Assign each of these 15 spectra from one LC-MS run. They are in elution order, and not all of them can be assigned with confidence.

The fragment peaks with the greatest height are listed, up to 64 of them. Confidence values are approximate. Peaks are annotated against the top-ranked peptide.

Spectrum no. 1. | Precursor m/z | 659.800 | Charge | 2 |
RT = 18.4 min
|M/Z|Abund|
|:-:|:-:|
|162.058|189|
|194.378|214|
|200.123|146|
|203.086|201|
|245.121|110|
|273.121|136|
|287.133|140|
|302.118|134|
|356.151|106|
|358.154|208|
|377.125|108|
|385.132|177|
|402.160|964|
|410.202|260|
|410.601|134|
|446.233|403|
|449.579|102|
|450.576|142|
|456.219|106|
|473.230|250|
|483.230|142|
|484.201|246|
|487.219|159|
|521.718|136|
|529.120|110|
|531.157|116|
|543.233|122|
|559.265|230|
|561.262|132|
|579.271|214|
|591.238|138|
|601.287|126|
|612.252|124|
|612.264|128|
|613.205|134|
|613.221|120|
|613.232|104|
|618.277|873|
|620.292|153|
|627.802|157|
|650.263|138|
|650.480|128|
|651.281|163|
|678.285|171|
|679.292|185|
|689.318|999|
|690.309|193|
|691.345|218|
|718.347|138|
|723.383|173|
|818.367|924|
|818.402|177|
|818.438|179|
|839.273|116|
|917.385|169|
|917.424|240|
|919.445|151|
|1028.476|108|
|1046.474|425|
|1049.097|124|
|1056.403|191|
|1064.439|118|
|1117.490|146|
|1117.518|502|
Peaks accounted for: y4 at 446.233, y5 +D at 561.262, y6 +G at 618.277, y7 +A at 689.318, y8 +E at 818.367, y9 +V at 917.424, y10 +E at 1046.474, y11 +A at 1117.518, y11 2+ at 559.265, b3 +[+57.0215]-SGA at 273.121, b4 +E at 402.160, y2-NH3 at 287.133, y10-H2O at 1028.476, b6-H2O at 612.264, a3 at 245.121, prec-NH3 2+ at 651.281
Shortlist:
  [+57.0215]-SGAEVEAGDAAER	0.70

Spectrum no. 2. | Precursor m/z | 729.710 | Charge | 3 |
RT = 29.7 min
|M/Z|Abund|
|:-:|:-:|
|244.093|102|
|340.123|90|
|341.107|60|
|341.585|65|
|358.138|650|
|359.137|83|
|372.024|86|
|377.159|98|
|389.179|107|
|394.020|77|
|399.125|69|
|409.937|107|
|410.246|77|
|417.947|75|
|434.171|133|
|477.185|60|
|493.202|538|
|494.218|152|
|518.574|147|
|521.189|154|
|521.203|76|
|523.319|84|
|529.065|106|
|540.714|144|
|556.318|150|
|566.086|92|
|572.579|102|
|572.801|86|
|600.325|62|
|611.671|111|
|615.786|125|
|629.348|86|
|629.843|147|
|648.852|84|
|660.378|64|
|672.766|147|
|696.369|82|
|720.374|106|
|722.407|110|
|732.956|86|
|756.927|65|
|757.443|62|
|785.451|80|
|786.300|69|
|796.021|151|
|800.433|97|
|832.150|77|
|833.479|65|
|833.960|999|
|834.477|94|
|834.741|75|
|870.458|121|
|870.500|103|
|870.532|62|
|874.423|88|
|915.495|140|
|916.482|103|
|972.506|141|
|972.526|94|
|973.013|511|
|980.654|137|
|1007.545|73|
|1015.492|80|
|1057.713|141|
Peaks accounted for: y8 at 1007.545, y9 2+ +H at 572.801, y10 2+ +I at 629.348, y13 2+ +AIA at 756.927, y15 2+ +PG at 833.960, y16 2+ +Y at 915.495, y17 2+ +N at 972.506, b2 +DQ at 244.093, b3 +N at 358.138, b4 +Y at 521.203, b3-H2O at 340.123, b3-NH3 at 341.107
Shortlist:
  DQNYPGAIAIHH[+57.0215]PNVAEKR	0.25
  DQNYPGAIAIHHPNVAE[+57.0215]KR	0.05
These differ only in where the modification sits.

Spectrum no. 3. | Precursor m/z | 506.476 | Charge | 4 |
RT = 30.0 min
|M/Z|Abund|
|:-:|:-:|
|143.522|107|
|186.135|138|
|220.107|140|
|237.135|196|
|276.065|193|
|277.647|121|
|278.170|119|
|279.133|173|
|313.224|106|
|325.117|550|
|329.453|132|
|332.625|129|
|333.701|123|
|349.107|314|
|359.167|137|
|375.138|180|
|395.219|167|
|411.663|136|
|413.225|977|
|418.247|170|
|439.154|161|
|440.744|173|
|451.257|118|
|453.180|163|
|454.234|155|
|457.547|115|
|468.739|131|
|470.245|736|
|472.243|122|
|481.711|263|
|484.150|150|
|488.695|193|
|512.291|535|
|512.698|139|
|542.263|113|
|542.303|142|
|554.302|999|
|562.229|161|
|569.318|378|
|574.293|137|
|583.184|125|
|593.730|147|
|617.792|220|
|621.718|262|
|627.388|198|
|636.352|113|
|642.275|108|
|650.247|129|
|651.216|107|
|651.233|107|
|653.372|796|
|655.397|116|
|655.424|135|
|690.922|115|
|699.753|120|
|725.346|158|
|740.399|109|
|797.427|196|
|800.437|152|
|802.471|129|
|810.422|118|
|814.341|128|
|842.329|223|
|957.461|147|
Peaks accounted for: y3 +HTR at 413.225, y4 +V at 512.291, y6 +DL at 740.399, b2 +VH at 237.135, b7 2+ at 453.180, b8 2+ +A at 488.695, b9 2+ +F at 562.229, b11 2+ +C[+57.0215]D at 699.753, y3-H2O at 395.219, y12-NH3 2+ at 725.346
Shortlist:
  VHC[+57.0215]C[+57.0215]PH[+57.0215]GAFC[+57.0215]DLVHTR	0.65
  [+57.0215]-VHC[+57.0215]C[+57.0215]PHGAFC[+57.0215]DLVHTR	0.05
These differ only in where the modification sits.

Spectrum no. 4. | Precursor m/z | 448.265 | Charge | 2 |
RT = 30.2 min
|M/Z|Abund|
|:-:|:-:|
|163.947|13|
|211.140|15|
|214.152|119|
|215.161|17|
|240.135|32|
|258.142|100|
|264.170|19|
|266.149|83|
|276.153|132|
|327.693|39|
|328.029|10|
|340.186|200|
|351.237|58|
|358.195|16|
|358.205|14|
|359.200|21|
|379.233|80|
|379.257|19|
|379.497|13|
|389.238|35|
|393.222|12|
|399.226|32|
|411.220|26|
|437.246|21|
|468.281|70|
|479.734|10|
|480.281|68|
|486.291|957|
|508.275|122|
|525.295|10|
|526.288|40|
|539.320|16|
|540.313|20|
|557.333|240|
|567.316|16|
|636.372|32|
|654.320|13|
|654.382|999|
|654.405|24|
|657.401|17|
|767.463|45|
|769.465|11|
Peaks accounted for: y4 at 389.238, y5 +P at 486.291, y6 +A at 557.333, y7 +P at 654.382, y5-H2O at 468.281, y6-H2O at 539.320, y7-H2O at 636.372, a3 at 214.152, internal-APA at 240.135, internal-PAP at 266.149
Shortlist:
  GIAPAPALSV	0.85
Source protein: Kinesin-like protein KIF13B (KIF13B, Q9NQT8)

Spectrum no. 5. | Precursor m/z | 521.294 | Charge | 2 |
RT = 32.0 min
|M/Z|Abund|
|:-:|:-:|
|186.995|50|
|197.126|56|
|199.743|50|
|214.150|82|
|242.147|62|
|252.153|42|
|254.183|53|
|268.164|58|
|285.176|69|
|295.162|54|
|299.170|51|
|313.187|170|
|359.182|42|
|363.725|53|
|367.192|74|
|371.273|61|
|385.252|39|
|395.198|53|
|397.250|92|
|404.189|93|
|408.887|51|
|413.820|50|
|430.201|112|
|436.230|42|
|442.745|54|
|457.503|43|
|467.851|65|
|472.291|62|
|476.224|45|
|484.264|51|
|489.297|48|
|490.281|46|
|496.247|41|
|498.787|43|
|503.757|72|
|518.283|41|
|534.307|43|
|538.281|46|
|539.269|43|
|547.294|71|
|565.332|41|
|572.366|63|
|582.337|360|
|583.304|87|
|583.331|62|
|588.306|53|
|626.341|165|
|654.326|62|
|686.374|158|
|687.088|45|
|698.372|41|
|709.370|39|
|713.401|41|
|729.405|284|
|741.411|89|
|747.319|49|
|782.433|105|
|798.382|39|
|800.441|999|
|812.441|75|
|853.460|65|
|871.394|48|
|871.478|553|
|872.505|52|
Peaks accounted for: y5 at 582.337, y6 +F at 729.405, y7 +A at 800.441, y8 +A at 871.478, b2 +[+57.0215]-LA at 242.147, b3 +A at 313.187, internal-GQL at 299.170, internal-GQLH at 436.230
Shortlist:
  [+57.0215]-LAAFGQLHK	0.85
Source protein: Interleukin enhancer-binding factor 3 (ILF3, Q12906)

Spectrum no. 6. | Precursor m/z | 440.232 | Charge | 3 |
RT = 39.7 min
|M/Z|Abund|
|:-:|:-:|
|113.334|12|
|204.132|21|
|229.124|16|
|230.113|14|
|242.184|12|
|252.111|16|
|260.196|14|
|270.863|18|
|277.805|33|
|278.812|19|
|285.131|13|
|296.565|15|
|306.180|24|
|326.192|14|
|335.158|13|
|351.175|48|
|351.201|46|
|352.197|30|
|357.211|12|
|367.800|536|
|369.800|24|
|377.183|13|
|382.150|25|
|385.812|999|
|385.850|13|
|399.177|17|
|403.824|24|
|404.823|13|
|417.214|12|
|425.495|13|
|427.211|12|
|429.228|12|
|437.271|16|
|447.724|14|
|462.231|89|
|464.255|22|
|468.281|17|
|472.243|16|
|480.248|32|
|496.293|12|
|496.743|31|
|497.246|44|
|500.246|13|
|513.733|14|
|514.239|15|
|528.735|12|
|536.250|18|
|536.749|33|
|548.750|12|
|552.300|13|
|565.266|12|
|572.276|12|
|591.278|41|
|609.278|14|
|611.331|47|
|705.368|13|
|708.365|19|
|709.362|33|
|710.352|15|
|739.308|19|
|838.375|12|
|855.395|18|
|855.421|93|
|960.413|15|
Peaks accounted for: none
Shortlist: no confident match

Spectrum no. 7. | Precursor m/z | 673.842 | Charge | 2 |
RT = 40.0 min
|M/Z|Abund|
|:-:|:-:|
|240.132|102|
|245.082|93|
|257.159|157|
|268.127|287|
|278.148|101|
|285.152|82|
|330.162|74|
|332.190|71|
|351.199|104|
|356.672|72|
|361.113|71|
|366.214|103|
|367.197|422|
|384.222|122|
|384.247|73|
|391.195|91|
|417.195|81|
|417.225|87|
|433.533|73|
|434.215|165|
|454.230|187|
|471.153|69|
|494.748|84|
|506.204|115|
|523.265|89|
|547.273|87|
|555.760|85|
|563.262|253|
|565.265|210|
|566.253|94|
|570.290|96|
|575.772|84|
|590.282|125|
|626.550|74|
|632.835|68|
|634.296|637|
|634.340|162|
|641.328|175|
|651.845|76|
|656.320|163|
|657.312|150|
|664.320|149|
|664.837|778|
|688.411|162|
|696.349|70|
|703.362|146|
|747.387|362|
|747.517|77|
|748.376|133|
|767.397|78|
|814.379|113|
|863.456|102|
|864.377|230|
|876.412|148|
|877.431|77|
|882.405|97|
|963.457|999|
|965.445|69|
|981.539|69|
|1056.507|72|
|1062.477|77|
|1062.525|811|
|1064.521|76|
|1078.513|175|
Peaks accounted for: none
Shortlist: not identified

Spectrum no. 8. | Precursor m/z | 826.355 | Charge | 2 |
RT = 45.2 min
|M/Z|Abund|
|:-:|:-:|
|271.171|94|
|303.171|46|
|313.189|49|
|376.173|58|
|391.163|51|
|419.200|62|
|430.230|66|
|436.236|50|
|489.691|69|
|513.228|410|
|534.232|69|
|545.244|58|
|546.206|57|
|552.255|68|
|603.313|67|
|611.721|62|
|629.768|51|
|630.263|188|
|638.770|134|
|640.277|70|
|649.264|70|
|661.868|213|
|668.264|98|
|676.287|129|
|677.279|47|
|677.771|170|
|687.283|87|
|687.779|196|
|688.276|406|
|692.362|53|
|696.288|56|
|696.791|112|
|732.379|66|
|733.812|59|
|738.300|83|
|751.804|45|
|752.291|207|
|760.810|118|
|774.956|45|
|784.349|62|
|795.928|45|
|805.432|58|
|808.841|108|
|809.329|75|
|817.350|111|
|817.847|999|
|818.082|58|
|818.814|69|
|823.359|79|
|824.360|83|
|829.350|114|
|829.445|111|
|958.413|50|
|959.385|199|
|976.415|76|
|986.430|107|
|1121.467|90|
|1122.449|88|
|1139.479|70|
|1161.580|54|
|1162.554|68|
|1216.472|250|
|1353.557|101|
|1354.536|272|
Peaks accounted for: y3 +DEL at 376.173, y4 +H at 513.228, y5 +Y at 676.287, y6 +F at 823.359, y7 +Y at 986.430, y9 +DD at 1216.472, y10 +H at 1353.557, y10 2+ at 677.279, y11 2+ +L at 733.812, b3 +[+57.0215]-QLH at 436.236, b6 +DDY at 829.350, b7 +F at 976.415, b8 +Y at 1139.479, b9 2+ +H at 638.770, b10 2+ +D at 696.288, b11 2+ +E at 760.810, y10-H2O 2+ at 668.264, b3-NH3 at 419.200, b4-NH3 at 534.232, b5-NH3 at 649.264, b7-H2O at 958.413, b7-NH3 at 959.385, b8-H2O at 1121.467, b8-NH3 at 1122.449, b9-H2O 2+ at 629.768, b9-NH3 2+ at 630.263, b10-H2O 2+ at 687.283, b10-NH3 2+ at 687.779, b11-H2O 2+ at 751.804, b11-NH3 2+ at 752.291, a2 at 271.171, prec-H2O 2+ at 817.350, prec-NH3 2+ at 817.847, y6 M+1 at 824.360
Shortlist:
  [+57.0215]-QLHDDYFYHDEL	0.35

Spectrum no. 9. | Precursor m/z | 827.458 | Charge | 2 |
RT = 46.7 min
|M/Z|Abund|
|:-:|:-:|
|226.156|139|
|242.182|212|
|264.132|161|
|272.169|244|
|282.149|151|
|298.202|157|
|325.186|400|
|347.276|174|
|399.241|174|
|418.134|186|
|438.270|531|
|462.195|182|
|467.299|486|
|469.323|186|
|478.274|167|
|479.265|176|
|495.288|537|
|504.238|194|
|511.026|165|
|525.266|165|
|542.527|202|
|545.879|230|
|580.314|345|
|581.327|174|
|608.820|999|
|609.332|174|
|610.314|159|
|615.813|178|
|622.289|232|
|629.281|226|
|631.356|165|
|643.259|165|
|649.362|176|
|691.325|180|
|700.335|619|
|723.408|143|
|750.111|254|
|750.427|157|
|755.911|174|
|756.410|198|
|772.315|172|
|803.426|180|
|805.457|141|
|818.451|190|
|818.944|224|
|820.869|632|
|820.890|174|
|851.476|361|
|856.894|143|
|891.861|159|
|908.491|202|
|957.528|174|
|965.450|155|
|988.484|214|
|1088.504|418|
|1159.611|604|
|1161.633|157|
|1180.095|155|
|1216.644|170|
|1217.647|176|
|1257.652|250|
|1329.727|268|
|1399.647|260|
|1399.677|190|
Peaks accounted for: y2 +PR at 272.169, y8 at 851.476, y9 +G at 908.491, y12 +PGP at 1159.611, y12 2+ at 580.314, y13 +G at 1216.644, y13 2+ at 608.820, y14 +L at 1329.727, y16 2+ +GL at 750.427, b4 at 325.186, b5 +L at 438.270, b6 +G at 495.288, b8 +PG at 649.362, b10 +PG at 803.426, b12 +PG at 957.528, b8-H2O at 631.356, prec-H2O 2+ at 818.451, prec-NH3 2+ at 818.944, y13 M+1 at 1217.647
Shortlist:
  PGGLLGPGPGPGPTLNPR	0.99
Source protein: Decreased expression in renal and prostate cancer protein (DERPC, P0CG12)

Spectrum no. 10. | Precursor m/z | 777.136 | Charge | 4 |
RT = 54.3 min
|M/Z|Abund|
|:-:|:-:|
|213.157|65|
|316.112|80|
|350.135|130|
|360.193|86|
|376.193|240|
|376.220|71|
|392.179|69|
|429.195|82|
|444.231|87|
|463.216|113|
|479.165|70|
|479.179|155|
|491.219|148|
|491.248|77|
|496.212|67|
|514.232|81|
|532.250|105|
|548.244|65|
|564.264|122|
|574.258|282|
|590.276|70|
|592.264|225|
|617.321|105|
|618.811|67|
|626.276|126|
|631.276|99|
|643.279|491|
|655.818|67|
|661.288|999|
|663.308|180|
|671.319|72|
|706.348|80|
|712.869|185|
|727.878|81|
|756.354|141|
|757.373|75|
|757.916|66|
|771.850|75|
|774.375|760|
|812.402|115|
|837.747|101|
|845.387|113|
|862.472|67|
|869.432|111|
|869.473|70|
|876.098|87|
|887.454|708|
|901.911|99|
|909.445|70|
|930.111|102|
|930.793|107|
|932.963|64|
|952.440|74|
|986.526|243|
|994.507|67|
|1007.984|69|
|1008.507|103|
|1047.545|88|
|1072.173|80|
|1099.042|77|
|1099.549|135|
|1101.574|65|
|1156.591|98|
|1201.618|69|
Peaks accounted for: y3 +NSR at 376.193, y4 +D at 491.219, b2 +VL at 213.157, b3 +Y at 376.220, b4 +D at 491.248, b18 2+ at 1007.984, y19-H2O 2+ at 1099.042, y19-H2O 2+ M+1 at 1099.549
Shortlist:
  VLYDAEISQIHQSVTDTNVILSM[+57.0215]DNSR	0.25
  VLYDAEISQIH[+57.0215]QSVTDTNVILSMDNSR	0.05
These differ only in where the modification sits.

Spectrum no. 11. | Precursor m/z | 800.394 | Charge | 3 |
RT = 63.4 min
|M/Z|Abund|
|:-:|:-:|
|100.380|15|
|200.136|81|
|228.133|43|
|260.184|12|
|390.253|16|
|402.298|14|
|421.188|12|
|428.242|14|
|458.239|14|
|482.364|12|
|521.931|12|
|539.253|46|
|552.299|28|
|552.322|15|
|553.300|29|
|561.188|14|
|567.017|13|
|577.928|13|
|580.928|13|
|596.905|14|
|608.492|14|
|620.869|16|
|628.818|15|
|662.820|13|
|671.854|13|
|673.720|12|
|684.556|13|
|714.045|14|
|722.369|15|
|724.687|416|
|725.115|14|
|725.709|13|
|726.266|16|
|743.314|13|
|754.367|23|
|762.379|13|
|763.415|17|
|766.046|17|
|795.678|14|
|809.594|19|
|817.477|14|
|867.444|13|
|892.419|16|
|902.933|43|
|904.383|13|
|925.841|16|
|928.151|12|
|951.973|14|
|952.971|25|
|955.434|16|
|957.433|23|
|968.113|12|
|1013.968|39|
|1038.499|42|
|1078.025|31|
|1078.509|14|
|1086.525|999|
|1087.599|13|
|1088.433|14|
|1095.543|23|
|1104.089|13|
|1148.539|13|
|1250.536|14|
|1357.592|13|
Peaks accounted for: y4 at 552.299, y6 +SD at 754.367, y7 +L at 867.444, y9 +DL at 1095.543, y16 2+ at 951.973, y19 2+ +PGD at 1086.525, y19 3+ at 724.687, y20 3+ +L at 762.379, b2 +[+57.0215]-GL at 228.133, y9-NH3 at 1078.509, y19-NH3 2+ at 1078.025, a2 at 200.136
Shortlist:
  [+57.0215]-GLPGDVTNQEVHDLLSDYELK	0.35

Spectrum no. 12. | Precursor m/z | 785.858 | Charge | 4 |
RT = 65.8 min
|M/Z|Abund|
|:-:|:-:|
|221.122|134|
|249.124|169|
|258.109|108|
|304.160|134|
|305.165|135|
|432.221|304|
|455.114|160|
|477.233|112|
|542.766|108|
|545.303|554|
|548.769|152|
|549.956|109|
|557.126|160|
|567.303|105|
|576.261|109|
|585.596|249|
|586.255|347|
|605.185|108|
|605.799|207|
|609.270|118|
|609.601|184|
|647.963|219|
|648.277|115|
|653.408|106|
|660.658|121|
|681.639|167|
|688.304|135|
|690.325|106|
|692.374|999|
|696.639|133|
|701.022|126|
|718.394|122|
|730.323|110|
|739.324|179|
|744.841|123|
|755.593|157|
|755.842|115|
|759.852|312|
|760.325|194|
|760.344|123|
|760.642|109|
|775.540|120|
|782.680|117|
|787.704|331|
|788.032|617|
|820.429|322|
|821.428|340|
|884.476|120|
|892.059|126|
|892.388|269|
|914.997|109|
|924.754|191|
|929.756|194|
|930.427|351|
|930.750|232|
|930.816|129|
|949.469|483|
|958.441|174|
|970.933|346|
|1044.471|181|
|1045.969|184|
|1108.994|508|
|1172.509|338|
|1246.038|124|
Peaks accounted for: y2 +ER at 304.160, y3 +Q at 432.221, y4 +L at 545.303, y5 +F at 692.374, y6 +Q at 820.429, y7 +E at 949.469, y8 2+ +F at 548.769, y9 2+ +N at 605.799, b2 +FT at 249.124, b4 +LD at 477.233, internal-DAA at 258.109, y6 M+1 at 821.428
Shortlist:
  FTLDC[+57.0215]TH[+57.0215]PVEDGIMDAANFEQFLQER	0.15
  FTLDC[+57.0215]THPVEDGIM[+57.0215]DAANFEQFLQER	0.10
These differ only in where the modification sits.

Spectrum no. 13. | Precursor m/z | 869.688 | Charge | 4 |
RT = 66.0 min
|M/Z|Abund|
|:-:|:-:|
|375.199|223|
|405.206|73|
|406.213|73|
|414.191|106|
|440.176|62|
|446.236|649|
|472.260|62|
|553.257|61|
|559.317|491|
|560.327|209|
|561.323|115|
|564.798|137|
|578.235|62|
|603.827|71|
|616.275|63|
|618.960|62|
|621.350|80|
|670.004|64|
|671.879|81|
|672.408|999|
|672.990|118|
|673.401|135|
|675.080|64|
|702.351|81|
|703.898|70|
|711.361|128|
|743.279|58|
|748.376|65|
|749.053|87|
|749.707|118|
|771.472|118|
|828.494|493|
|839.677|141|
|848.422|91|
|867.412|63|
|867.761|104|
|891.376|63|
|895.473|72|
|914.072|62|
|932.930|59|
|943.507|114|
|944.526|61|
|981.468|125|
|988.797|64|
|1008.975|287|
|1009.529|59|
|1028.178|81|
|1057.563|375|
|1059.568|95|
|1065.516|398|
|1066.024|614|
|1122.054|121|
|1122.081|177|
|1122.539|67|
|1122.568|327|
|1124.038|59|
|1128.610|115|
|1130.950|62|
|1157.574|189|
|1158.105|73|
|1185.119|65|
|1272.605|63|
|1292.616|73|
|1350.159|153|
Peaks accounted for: y3 +AER at 375.199, y4 +A at 446.236, y5 +L at 559.317, y6 +L at 672.408, y7 +V at 771.472, y8 +G at 828.494, y9 +D at 943.507, y9 2+ at 472.260, y10 +N at 1057.563, y11 +A at 1128.610, y11 2+ at 564.798, y12 2+ +L at 621.350, b3 +LYQ at 405.206, b7 at 867.412
Shortlist:
  LYQVEYAMEAIGH[+57.0215]AGTC[+57.0215]LGILANDGVLLAAER	0.15
  LYQVEYAM[+57.0215]EAIGHAGTC[+57.0215]LGILANDGVLLAAER	0.10
These differ only in where the modification sits.

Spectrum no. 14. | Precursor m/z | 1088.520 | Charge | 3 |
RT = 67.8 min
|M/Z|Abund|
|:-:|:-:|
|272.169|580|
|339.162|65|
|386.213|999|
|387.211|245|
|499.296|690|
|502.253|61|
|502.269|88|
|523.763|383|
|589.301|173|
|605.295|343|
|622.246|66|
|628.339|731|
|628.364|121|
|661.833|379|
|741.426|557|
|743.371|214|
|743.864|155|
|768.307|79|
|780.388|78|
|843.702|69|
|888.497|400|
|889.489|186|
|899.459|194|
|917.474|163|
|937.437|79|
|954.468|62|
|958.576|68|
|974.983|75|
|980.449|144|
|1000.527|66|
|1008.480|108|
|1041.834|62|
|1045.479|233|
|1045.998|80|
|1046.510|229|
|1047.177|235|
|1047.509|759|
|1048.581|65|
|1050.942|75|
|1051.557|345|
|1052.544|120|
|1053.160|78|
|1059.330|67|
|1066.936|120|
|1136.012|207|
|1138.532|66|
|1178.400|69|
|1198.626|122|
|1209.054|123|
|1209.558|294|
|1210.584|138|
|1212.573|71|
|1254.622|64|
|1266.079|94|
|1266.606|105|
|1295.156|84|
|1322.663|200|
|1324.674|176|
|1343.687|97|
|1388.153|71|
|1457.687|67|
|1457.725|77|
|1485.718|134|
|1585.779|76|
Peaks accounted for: y9 at 937.437, y22 2+ at 1210.584, y25 2+ +LEL at 1388.153
Shortlist:
  NLC[+57.0215]TLELFSVNRKDSGDYTITAE[+57.0215]NSSGSK	0.20
  NLC[+57.0215]TLELFSVNRKDSGD[+57.0215]YTITAENSSGSK	0.05
  NLC[+57.0215]TLELFSVNRKD[+57.0215]SGDYTITAENSSGSK	0.05
These differ only in where the modification sits.

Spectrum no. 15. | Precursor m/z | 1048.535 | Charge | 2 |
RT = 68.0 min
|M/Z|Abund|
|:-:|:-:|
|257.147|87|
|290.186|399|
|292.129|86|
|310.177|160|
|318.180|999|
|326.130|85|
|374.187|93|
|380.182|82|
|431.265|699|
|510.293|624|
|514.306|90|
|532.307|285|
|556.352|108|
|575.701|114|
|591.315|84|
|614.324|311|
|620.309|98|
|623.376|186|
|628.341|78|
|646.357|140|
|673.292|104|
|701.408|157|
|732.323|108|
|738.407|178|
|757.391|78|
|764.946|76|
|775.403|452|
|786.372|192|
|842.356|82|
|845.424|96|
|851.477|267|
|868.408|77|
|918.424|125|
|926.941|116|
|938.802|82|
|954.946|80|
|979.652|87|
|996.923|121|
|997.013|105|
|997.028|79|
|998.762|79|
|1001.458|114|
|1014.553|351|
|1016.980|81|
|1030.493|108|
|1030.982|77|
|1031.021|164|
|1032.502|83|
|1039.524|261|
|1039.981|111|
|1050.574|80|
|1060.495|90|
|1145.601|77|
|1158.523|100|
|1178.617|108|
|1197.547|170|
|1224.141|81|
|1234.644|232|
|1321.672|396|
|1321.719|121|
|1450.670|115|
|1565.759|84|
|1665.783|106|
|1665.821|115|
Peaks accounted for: y2 +YK at 310.177, y4 +SL at 510.293, y5 +I at 623.376, y6 +D at 738.407, y7 +L at 851.477, y8 +Y at 1014.553, y10 +GY at 1234.644, y11 +S at 1321.672, y14 +TNE at 1665.783, b2 +[+57.0215]-LF at 318.180, b3 +L at 431.265, b4 +T at 532.307, b5 +N at 646.357, b6 +E at 775.403, b4-H2O at 514.306, b5-H2O at 628.341, b6-H2O at 757.391, a2 at 290.186, prec-H2O 2+ at 1039.524
Shortlist:
  [+57.0215]-LFLTNESGYYLDISLYK	0.35
  [+57.0215]-LFITNESGYYLDISLYK	0.35
Mass alone cannot separate the I and L versions.

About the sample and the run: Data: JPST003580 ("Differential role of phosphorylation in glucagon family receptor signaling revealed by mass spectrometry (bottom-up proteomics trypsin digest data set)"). The sample was obtained from Homo sapiens. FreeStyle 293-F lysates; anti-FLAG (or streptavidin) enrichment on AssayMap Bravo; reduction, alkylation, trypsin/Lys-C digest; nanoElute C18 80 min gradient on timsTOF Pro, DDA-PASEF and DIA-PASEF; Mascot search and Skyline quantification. Sample conditions: strain: FreeStyle 293-F; material: cells; treatment: GIP (1-42); dose: 1 µM; time: 10 min. The enzyme used for digestion was trypsin.